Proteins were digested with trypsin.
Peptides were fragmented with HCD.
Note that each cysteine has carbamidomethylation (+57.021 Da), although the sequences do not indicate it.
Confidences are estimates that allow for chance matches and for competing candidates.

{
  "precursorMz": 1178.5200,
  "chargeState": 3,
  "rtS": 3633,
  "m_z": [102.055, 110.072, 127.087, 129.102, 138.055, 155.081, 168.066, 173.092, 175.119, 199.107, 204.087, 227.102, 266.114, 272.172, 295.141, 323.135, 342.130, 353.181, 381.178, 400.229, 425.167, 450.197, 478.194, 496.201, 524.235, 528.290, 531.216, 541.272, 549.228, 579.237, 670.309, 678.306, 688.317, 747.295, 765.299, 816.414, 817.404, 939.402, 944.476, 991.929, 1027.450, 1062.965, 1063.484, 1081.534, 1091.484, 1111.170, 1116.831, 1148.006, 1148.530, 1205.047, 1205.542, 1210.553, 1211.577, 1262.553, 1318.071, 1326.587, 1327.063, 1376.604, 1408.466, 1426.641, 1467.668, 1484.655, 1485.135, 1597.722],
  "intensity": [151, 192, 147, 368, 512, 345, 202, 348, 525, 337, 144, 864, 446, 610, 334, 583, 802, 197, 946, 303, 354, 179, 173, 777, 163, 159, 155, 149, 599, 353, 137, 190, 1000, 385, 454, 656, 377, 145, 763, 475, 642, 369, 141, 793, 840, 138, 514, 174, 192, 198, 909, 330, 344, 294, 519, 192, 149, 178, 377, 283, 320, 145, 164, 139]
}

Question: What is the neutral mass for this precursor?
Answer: The expression (m/z − 1.00728) × 3 evaluates to 3532.538 Da.

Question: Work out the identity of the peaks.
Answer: a1 (102.055), imm. H (110.072), int GP-CO (127.087), int GP (155.081), y1 (175.119), int PE-CO (199.107), int PE (227.102), b3-H2O (266.114), y2 (272.172), b4-H2O (323.135), int PED (342.130), int PGPE (381.178), y3 (400.229), int PGPED (496.201), y4 (528.290), y8^2+ (541.272), b6-H2O (549.228), y10^2+ (670.309), y5 (688.317), b8-H2O (765.299), y6 (816.414), y7 (944.476), y16^2+ (991.929), y17^2+ (1027.450), y18^2+ (1062.965), y8 (1081.534), y19^2+ (1091.484), y20^2+ (1148.006), y21^2+ (1205.047), y9 (1210.553), y22^2+ (1262.553), y23-NH3^2+ (1318.071), y23^2+ (1326.587), y25^2+ (1426.641), y11 (1467.668)

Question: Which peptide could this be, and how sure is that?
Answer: EGPGPEDTVQDNLGAAGAEEEQEEHQKCQQPR
Estimated confidence: secure

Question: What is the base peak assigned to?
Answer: m/z: 688.317 | Ion: y5 | Description: the last 5 residues (CQQPR), charge 1+